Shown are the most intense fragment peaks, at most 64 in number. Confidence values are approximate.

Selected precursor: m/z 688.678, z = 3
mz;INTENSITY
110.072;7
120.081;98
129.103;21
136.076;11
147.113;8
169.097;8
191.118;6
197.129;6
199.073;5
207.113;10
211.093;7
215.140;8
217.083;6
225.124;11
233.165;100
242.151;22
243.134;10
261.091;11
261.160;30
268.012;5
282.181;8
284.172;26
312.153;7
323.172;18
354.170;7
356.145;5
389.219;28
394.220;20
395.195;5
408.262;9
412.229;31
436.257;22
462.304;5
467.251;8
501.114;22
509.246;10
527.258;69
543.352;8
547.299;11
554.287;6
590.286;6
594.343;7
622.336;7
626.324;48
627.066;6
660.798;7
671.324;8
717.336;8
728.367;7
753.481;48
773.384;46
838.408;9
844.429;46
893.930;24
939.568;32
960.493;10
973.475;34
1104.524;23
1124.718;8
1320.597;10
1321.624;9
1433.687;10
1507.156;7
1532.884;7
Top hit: FLQLELSEMEAFVN(+0.98)QHK (prob. 99%)
Intensity explained: 70%
Protein match: BBSome complex member BBS1 (BBS1, Q8NFJ9)
Taxon: Homo sapiens
Neutral mass: 2063.012 Da
What each peak is: 147.113 y1, 284.172 y2, 412.229 y3, 527.258 y4, 626.324 y5, 773.384 y6, 844.429 y7, 973.475 y8, 1104.524 y9, 1320.597 y11, 660.798 y11(2+), 1433.687 y12, 717.336 y12(2+), 838.408 y14(2+), 261.160 b2, 389.219 b3, 960.493 b8, 129.103 y1-H2O, 394.220 y3-H2O, 509.246 y4-H2O, 893.930 y15-NH3(2+), 233.165 a2, 199.073 int. SE-H2O, 215.140 int. LE-CO, 217.083 int. SE, 225.124 int. LE-H2O, 242.151 int. LQ, 243.134 int. LE, 261.091 int. EM, 110.072 immonium H, 120.081 immonium F

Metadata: organism=Homo sapiens. For digestion, trypsin was used. Ions fragmented via HCD.